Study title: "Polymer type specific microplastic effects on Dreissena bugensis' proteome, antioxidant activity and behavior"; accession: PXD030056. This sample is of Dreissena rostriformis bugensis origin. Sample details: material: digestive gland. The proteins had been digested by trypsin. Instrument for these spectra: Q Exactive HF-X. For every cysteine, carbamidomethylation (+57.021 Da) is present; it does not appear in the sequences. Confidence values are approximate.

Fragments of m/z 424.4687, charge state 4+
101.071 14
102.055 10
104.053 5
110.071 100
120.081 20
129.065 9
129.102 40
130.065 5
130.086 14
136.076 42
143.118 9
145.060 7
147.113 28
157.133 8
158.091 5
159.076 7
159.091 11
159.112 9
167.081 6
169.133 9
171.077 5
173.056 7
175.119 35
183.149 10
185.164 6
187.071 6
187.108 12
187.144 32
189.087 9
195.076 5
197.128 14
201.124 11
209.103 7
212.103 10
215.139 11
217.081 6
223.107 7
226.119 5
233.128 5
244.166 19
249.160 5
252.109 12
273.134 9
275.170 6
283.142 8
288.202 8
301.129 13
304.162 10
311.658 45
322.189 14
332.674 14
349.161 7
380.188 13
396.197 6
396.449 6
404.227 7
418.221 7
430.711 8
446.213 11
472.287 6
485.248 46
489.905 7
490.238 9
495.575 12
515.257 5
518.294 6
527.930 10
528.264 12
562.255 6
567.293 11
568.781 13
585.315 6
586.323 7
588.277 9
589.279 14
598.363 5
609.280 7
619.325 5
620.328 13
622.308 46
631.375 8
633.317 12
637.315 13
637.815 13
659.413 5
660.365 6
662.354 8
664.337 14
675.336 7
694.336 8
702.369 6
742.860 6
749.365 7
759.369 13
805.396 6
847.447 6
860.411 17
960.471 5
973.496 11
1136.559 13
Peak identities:
Imm-H 110.07
y4 622.31
y3 485.25
y4++ 311.66
Imm-Y 136.08
y1 175.12
internal LT-CO 187.14
Imm-F 120.08
y6 860.41
y2 322.19
internal LT-H2O 197.13
y5++ 380.19
y9++ M+1 637.82
y5 759.37
y9++ 637.32
internal HY 301.13
y8 1136.56
y8++ 568.78
y11+++ 495.58
y12+++ M+1 528.26
internal NH 252.11
y7 973.50
internal PPNH 446.21
internal LT 215.14
a2 183.15
y12+++ 527.93
internal PN 212.10
internal HY-CO 273.13
y6++ 430.71
y10++ 694.34
b4-H2O 404.23
internal PPNHY 609.28
internal PNH 349.16
b7++ 418.22
y11++ 742.86
y12++++ 396.20
y12++++ M+1 396.45
internal HYLT 515.26
y1-NH3 158.09
Putative peptide: IPPNHYLTHHYFR [0.99]
Chemical formula: C81H111N23O18 | Calculated mass: 1693.8477 Da | Precursor error: -1.2 ppm | Intensity explained: 56% | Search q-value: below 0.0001 | Measured neutral mass: 1693.846 Da | Stretches of unproven order: none